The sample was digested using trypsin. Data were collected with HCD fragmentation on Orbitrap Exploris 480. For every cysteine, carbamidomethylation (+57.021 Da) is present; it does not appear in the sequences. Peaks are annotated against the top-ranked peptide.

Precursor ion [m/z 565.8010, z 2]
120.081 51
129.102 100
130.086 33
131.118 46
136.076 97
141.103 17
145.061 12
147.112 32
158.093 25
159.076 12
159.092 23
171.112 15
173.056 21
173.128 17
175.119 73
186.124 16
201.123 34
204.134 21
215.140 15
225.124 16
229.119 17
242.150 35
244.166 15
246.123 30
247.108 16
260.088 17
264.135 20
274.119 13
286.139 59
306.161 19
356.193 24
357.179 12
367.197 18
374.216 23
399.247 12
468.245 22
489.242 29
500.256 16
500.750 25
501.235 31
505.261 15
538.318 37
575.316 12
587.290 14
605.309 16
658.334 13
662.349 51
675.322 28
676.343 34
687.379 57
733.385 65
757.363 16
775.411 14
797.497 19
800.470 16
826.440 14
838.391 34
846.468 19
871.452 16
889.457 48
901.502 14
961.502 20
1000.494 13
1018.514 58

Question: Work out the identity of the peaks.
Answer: 129.102 y1-H2O, 130.086 y1-NH3, 136.076 imm(Y), 147.112 y1, 186.124 y2-H2O, 204.134 y2, 225.124 b2-NH3, 242.150 b2, 356.193 b3, 367.197 y3, 468.245 y4, 500.256 y9-H2O++, 500.750 y9-NH3++, 587.290 y5-H2O, 605.309 y5, 658.334 y6-H2O, 676.343 y6, 775.411 y7, 871.452 y8-H2O, 889.457 y8, 1000.494 y9-NH3

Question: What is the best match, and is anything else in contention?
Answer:
1. IQNVAHTYGK, probability 99%

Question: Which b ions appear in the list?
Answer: b2 and b3.